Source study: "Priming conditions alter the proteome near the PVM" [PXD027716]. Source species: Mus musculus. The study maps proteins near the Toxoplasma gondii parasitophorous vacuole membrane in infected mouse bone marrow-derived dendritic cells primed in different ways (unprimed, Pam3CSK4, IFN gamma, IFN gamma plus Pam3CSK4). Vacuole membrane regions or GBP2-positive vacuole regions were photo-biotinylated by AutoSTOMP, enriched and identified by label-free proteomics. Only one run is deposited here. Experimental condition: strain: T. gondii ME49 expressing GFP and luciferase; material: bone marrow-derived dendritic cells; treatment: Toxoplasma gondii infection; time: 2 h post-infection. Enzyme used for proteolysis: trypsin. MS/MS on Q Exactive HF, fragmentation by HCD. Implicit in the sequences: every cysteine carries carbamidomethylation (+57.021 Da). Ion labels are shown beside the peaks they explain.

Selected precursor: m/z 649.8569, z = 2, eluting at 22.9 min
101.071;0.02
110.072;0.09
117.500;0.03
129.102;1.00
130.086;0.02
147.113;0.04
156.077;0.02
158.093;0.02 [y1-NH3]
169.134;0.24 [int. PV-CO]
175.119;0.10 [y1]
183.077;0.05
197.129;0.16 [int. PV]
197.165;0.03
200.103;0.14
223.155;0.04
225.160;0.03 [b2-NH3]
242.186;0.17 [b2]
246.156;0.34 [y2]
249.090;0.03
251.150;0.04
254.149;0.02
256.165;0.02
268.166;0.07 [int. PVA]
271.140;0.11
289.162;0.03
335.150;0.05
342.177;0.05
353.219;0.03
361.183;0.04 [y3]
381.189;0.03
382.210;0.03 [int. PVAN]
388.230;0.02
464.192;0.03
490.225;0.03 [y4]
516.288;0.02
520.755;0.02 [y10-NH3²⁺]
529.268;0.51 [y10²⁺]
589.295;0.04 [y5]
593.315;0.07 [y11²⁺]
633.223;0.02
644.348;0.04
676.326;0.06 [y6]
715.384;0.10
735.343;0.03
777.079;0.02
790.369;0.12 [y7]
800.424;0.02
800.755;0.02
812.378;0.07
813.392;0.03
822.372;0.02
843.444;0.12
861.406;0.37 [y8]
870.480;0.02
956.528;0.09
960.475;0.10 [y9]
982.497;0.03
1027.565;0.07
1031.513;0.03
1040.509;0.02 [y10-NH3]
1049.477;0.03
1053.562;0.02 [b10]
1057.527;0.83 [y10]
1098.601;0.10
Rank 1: LKPVANSVEDAR
How sure: 99%
Mods: none
Formula: C55H95N17O19
Calculated mass: 1297.6990 Da
Precursor mass error: +0.2 ppm
Cleavages seen: 11 of 11
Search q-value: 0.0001
From protein: Raftlin (Rftn1, Q6A0D4)
Neutral mass: 1297.699 Da
Residues whose order the peaks leave open: none